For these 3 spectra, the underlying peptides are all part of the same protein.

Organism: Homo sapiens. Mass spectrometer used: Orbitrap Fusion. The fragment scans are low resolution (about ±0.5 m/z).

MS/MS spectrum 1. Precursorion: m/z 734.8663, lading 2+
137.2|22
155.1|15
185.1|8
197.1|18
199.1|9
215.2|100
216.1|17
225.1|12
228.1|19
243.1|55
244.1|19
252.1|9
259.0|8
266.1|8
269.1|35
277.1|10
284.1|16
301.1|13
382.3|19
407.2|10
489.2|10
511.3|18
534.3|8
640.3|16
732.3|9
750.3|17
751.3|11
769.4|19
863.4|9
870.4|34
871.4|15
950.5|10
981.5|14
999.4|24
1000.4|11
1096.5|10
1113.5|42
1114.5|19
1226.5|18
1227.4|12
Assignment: ELLNETEEEINK[Label:13C(6)15N(2)]
Confidence: 0.99
Close rivals: none
Explained peaks: y(1) = 155.1, y(2) = 269.1, y(3) = 382.3, y(4) = 511.3, y(5) = 640.3, y(6) = 769.4, y(7) = 870.4, y(8) = 999.4, y(9) = 1113.5, y(10) = 1226.5, b(2) = 243.1, y(1)-H2O = 137.2, y(2)-NH3 = 252.1, y(8)-H2O = 981.5, y(9)-NH3 = 1096.5, b(2)-H2O = 225.1, a(2) = 215.2, y(7) iso1 = 871.4, y(8) iso1 = 1000.4, y(9) iso1 = 1114.5, y(10) iso1 = 1227.4

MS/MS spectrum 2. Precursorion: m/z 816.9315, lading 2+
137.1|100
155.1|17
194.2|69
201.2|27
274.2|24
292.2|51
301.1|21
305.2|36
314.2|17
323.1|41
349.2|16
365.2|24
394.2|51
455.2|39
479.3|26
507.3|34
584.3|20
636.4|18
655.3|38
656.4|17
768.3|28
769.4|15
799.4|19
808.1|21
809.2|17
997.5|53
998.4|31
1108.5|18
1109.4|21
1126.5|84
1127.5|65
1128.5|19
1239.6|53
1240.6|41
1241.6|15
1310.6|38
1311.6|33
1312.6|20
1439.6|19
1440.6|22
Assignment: GK[Label:13C(6)15N(2)]EAIETQLAEYHK[Label:13C(6)15N(2)]
Confidence: 0.99
Close rivals: none
Explained peaks: y(1) = 155.1, y(2) = 292.2, y(3) = 455.2, y(4) = 584.3, y(5) = 655.3, y(6) = 768.3, y(8) = 997.5, y(9) = 1126.5, y(10) = 1239.6, y(11) = 1310.6, y(12) = 1439.6, b(2) = 194.2, b(3) = 323.1, b(4) = 394.2, b(5) = 507.3, b(6) = 636.4, y(1)-H2O = 137.1, y(2)-H2O = 274.2, y(9)-H2O = 1108.5, y(9)-NH3 = 1109.4, b(3)-H2O = 305.2, a(5) = 479.3, parent-H2O^2 = 808.1, y(5) iso1 = 656.4, y(6) iso1 = 769.4, y(8) iso1 = 998.4, y(9) iso1 = 1127.5, y(10) iso1 = 1240.6, y(11) iso1 = 1311.6

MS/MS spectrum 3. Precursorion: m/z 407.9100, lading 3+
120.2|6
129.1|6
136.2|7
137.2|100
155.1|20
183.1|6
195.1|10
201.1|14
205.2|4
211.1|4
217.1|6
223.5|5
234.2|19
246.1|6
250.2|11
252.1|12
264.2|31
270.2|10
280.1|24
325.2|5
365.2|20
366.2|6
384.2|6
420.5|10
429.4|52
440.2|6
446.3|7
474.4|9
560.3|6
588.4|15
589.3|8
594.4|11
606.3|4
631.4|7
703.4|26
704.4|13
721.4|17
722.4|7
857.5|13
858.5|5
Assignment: IK[Label:13C(6)15N(2)]DPR[Label:13C(6)15N(4)]PLNDK[Label:13C(6)15N(2)]
Confidence: 0.99
Close rivals: none
Explained peaks: y(1) = 155.1, y(2) = 270.2, y(3) = 384.2, y(5) = 594.4, y(7) = 857.5, y(7)^2 = 429.4, b(2) = 250.2, b(3) = 365.2, b(3)^2 = 183.1, y(1)-H2O = 137.2, y(2)-H2O = 252.1, y(7) iso1 = 858.5

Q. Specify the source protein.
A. Kinetochore protein NDC80 homolog (NDC80, O14777).

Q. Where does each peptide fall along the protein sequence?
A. IKDPRPLNDK (80-89), GKEAIETQLAEYHK (404-417), ELLNETEEEINK (463-474).

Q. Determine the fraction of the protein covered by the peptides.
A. 36 of its 642 residues (6%).